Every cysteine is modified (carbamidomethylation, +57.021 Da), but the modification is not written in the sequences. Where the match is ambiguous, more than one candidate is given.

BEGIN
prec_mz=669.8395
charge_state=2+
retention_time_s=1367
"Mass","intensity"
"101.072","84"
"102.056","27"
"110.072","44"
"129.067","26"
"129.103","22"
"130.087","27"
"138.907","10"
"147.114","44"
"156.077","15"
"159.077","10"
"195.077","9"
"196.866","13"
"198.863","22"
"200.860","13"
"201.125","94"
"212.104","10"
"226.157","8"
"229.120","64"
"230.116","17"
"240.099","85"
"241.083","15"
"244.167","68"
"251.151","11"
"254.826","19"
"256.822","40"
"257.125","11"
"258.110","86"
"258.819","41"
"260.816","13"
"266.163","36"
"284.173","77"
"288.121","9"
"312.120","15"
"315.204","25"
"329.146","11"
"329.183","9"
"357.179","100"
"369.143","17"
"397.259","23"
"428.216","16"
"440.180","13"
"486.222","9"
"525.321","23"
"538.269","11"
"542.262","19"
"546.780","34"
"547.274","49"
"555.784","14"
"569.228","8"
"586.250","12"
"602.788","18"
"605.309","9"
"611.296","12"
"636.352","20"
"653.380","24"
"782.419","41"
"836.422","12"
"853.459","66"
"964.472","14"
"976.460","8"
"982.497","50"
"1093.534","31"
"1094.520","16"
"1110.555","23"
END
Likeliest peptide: VEQEAEQQIHK, probability 99%
Modified residues: none
Calculated mass: 1337.6575 Da
Error: +5.2 ppm
Explained intensity: 70%
Bonds covered: 9 of 10
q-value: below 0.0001
Species: Candida albicans
Precursor neutral mass: 1337.664 Da
Matched peaks:
147.114	y1 +K
284.173	y2 +H
397.259	y3 +I
525.321	y4 +Q
653.380	y5 +Q
782.419	y6 +E
853.459	y7 +A
982.497	y8 +E
1110.555	y9 +Q
555.784	y9²⁺
229.120	b2 +VE
357.179	b3 +Q
486.222	b4 +E
129.103	y1-H2O
130.087	y1-NH3
266.163	y2-H2O
636.352	y5-NH3
1093.534	y9-NH3
546.780	y9-H2O²⁺
547.274	y9-NH3²⁺
611.296	y10-H2O²⁺
201.125	a2
329.183	a3
230.116	int(EQ-CO)
240.099	int(EQ-H2O)
251.151	int(IH)
257.125	int(QQ)
258.110	int(EQ)
329.146	int(QEA)
101.072	Q immonium
102.056	E immonium
110.072	H immonium

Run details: Species sampled: Candida albicans. Sample details: material: isolated mitochondria; extract: FASP trypsin digest. The digesting enzyme was trypsin. The mass spectrometer used was LTQ Orbitrap Elite, with HCD as the fragmentation method.